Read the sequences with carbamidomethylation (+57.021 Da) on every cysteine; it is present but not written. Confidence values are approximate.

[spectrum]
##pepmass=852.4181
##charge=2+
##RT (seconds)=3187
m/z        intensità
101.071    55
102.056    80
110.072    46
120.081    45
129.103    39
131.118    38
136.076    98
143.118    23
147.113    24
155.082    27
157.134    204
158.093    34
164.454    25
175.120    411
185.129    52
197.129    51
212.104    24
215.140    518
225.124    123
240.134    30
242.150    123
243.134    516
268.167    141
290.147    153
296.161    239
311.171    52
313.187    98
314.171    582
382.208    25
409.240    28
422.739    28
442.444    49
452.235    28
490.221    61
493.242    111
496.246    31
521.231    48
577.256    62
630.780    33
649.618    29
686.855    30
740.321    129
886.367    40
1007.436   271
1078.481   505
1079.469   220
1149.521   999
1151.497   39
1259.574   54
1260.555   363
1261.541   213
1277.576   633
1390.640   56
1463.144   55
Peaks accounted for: 175.120 is y1 +R; 290.147 is y2 +D; 490.221 is y4 +AE; 577.256 is y5 +S; 740.321 is y6 +Y; 1007.436 is y9 +N[-17.0265]GI; 1078.481 is y10 +A; 1149.521 is y11 +A; 1277.576 is y12 +Q; 1390.640 is y13 +I; 243.134 is b2 +EL; 314.171 is b3 +A; 158.093 is y1-NH3; 1259.574 is y12-H2O; 1260.555 is y12-NH3; 630.780 is y12-NH3++; 225.124 is b2-H2O; 296.161 is b3-H2O; 409.240 is b4-H2O; 102.056 is a1; 215.140 is a2; 157.134 is internal-LA-CO; 185.129 is internal-LA; 242.150 is internal-IQ; 313.187 is internal-AIQ; 101.071 is immonium Q; 136.076 is immonium Y
Leading candidate: ELAIQAAN[-17.0265]GIYSAEDR (70%); something else (30%)

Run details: Protease: trypsin. Which instrument? Q Exactive.